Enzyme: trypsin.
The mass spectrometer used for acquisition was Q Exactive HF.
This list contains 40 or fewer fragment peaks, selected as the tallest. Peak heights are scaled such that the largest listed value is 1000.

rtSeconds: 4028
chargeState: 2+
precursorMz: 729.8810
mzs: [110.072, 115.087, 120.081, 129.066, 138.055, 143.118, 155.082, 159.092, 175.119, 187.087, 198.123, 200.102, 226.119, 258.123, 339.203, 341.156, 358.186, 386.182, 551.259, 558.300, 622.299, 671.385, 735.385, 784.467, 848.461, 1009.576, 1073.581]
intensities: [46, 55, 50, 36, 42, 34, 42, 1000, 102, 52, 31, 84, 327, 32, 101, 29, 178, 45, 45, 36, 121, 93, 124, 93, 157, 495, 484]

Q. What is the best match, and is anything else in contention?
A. {"AGAWPQLLATM[+15.9949]QR": "99%"}

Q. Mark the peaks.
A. 175.119 -> y1+, 551.259 -> y4+, 622.299 -> y5+, 735.385 -> y6+, 848.461 -> y7+, 1073.581 -> y9+, 129.066 -> b2+, 200.102 -> b3+, 386.182 -> b4+, 558.300 -> y5-CH4SO+, 671.385 -> y6-CH4SO+, 784.467 -> y7-CH4SO+, 1009.576 -> y9-CH4SO+, 358.186 -> a4+, 198.123 -> internal PQ-CO, 226.119 -> internal PQ, 258.123 -> internal AW, 339.203 -> internal PQL, 159.092 -> imm W

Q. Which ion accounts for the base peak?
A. You are looking at imm W at m/z 159.092, which corresponds to the immonium ion of tryptophan.

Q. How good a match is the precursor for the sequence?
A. The expected m/z is 729.8797, making the error +1.7 ppm.

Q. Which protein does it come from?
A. 3-dehydroquinate synthase (aroB, A0AAJ5VEB3, Microbacterium maritypicum), residues 310 to 322.